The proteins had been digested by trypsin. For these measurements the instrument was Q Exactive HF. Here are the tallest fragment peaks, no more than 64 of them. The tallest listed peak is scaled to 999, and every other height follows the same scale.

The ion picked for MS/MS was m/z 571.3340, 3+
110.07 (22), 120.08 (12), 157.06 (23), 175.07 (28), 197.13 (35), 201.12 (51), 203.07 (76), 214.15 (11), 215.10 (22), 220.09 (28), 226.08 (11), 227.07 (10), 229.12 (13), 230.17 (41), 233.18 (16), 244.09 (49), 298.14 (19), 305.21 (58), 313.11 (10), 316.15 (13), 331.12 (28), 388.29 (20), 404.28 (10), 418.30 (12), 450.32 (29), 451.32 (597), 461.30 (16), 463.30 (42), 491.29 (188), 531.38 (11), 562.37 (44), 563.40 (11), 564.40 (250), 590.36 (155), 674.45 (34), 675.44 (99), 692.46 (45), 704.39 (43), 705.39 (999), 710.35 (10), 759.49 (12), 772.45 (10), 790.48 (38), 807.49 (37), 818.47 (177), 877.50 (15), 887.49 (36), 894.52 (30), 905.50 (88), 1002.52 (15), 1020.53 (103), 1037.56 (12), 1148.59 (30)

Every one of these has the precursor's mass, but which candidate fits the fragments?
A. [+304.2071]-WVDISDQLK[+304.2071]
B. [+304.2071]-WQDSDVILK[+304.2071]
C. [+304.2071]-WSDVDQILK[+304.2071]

A, that is, [+304.2071]-WVDISDQLK[+304.2071]. Matched b and y fragment ions: 12 for A, 4 for B and 4 for C.

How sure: secure
Fragment matches: b3 705.39; y1 451.32; y2 564.40; b1 491.29; b4 818.47; b2 590.36; b6 1020.53; y3-NH3 675.44; b5 905.50; internal SD 203.07; tag ion 305.21; internal IS 201.12; internal DQ 244.09; y3 692.46; a2 562.37; a1 463.30; a4 790.48; y4 807.49; b5-H2O 887.49; y3-H2O 674.45; b7 1148.59; y5 894.52; internal SD-CO 175.07; internal SDQ 331.12; internal VD 215.10; internal DIS-H2O 298.14; y5-NH3 877.50; b6-H2O 1002.52; internal DIS 316.15; internal DI 229.12; internal SDQ-H2O 313.11